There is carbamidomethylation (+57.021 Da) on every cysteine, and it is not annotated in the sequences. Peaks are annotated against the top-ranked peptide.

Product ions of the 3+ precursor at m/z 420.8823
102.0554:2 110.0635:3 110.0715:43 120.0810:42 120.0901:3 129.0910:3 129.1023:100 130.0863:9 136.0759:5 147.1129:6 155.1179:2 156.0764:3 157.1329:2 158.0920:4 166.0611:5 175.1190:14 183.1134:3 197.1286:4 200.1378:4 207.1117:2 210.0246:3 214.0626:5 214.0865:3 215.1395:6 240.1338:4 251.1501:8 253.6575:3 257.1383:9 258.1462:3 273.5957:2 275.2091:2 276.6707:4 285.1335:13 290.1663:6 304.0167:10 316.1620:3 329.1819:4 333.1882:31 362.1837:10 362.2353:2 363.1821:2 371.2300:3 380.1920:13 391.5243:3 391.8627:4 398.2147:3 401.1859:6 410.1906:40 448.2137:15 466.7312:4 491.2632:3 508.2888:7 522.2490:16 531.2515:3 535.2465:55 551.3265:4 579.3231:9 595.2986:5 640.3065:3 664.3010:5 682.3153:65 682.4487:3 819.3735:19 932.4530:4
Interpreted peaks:
y1 +R 175.1190
y3 +SA 333.1882
y4 +D 448.2137
y5 +S 535.2465
y6 +F 682.3153
y7 +H 819.3735
y7^2 410.1906
y8 +I 932.4530
y8^2 466.7312
y9^2 +E 531.2515
y10^2 +K 595.2986
b2 +AK 200.1378
b3 +E 329.1819
b5 +IH 579.3231
b5^2 290.1663
y1-17 158.0920
y3-17 316.1620
y6-18 664.3010
y7-18^2 401.1859
y9-18^2 522.2490
b2-17 183.1134
b7-18^2 398.2147
a5 551.3265
int(KE-18) 240.1338
int(IH) 251.1501
int(HF-28) 257.1383
int(KE) 258.1462
int(HF) 285.1335
int(EIH-18) 362.1837
int(KEI) 371.2300
int(EIH) 380.1920
int(KEIH) 508.2888
Imm-E 102.0554
Imm-H 110.0715
Imm-F 120.0810
Possible identities: {"AKEIHFSDSAR": "high, 99%"}
Molecular formula: C54H85N17O18; Monoisotopic mass: 1259.6258 Da; Mass error: -0.6 ppm; Backbone bonds with an ion: 9 of 10; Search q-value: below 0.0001; From protein: Chaperonin GroEL (groEL, A0AAI8QI73); Taxon: Helicobacter cinaedi; Observed mass: 1259.625 Da; Residues the ladder does not order: S9-A10

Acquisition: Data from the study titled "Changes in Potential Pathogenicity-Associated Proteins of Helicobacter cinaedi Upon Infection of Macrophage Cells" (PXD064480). Source species: Helicobacter cinaedi CCUG 18818 = ATCC BAA-847. The sample: strain: ATCC BAA-847. Digestion was done with trypsin. The instrument used was Q Exactive HF.